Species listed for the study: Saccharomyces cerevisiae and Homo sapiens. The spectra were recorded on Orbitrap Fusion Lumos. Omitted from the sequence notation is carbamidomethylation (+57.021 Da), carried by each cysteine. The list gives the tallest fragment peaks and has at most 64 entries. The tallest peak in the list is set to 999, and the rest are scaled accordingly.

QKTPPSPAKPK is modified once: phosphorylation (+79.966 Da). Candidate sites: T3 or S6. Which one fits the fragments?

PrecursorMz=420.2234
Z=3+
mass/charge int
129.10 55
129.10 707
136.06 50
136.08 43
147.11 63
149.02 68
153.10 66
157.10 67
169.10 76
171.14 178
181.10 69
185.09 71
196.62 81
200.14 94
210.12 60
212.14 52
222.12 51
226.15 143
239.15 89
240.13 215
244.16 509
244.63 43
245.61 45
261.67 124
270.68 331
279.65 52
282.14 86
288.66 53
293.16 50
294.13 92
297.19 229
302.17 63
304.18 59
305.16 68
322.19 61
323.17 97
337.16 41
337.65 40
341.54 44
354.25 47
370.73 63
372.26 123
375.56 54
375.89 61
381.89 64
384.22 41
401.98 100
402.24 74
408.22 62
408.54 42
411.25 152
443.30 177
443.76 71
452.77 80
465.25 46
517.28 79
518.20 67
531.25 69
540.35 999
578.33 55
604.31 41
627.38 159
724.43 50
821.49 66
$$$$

QKT[Phospho]PPSPAKPK, with T3 as the site. Placement on T3 fits y(8)²⁺ at 411.25, y(6) at 627.38 and y(8) at 821.49; placement on S6 does not.

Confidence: 99%
Peak identities: 129.10 (y(1)-H2O) | 147.11 (y(1)) | 157.10 (int(PS-CO)) | 169.10 (int(PA)) | 185.09 (int(PS)) | 200.14 (int(AK)) | 226.15 (y(2)-H2O) | 239.15 (b(2)-H2O) | 240.13 (b(2)-NH3) | 244.16 (y(2)) | 270.68 (y(5)²⁺) | 282.14 (int(PPS)) | 297.19 (int(PAK)) | 354.25 (y(3)-H2O) | 372.26 (y(3)) | 384.22 (int(SPAK)) | 402.24 (y(8)-H2O²⁺) | 411.25 (y(8)²⁺) | 443.30 (y(4)) | 452.77 (y(9)-H3PO4²⁺) | 518.20 (b(4)-NH3) | 540.35 (y(5)) | 578.33 (int(PPSPAK)) | 627.38 (y(6)) | 724.43 (y(7)) | 821.49 (y(8))